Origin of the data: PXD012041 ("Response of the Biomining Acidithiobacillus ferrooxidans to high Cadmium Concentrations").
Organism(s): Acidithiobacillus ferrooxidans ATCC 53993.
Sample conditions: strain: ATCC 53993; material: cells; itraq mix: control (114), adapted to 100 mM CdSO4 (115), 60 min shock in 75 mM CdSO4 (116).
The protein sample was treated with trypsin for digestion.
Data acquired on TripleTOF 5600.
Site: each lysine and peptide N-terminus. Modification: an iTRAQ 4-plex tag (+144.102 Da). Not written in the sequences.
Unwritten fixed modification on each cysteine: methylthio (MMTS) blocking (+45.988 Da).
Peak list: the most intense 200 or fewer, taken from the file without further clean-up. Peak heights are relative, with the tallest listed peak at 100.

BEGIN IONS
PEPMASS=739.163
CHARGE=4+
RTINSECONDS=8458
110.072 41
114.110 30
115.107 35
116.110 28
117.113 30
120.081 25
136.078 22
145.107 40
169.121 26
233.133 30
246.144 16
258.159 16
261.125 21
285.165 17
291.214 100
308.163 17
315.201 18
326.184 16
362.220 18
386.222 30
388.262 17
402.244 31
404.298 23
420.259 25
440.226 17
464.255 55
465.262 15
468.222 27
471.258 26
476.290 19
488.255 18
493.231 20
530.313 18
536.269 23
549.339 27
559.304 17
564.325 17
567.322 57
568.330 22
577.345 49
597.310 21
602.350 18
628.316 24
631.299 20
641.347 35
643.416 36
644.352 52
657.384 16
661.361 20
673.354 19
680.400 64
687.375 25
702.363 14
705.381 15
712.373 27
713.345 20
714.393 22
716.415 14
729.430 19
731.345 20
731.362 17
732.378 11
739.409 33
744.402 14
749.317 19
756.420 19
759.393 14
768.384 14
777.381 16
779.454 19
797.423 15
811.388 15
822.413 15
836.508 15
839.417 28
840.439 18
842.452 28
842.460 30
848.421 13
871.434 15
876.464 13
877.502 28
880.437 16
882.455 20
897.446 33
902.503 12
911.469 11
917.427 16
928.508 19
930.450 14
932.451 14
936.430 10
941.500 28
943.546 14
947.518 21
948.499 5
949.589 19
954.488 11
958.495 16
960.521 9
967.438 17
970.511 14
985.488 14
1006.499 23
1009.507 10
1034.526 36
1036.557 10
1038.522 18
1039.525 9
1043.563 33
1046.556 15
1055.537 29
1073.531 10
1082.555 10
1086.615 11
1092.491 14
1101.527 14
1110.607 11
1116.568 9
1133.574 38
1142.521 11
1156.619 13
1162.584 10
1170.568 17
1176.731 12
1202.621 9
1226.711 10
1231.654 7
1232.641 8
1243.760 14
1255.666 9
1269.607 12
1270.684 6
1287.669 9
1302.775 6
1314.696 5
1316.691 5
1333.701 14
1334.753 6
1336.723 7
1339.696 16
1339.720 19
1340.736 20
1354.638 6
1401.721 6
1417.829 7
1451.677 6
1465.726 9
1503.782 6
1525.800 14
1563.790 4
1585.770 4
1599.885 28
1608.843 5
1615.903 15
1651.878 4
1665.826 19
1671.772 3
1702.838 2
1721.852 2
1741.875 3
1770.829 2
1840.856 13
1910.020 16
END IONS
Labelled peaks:
y1+ 291.214
y2+ 420.259
y3+ 567.322
y4+ 680.400
b3+ 464.255
b4+ 577.345
b5+ 714.393
b6++ 386.222
b7+ 842.460
b12+ 1339.720
b16++ 876.464
b18+ 1910.020
y2-H2O+ 402.244
y17-H2O++ 941.500
y25-H2O++ 1314.696
b12-H2O++ 661.361
Imm-H 110.072
Imm-F 120.081
Imm-Y 136.078
whole tag 145.107
reporter 114.110
reporter 115.107
reporter 116.110
reporter 117.113
b3+ M+1 465.262
y3+ M+1 568.330
First choice: YVGLHGAVIGIDHFGASAPAPVLFEK (90%)
Formula: C134[13C]6H213N33[15N]2O35
Calculated monoisotopic mass: 2952.6105 Da
Matched intensity: 28%
Protein's organism: Acidithiobacillus ferrooxidans
Neutral mass: 2952.623 Da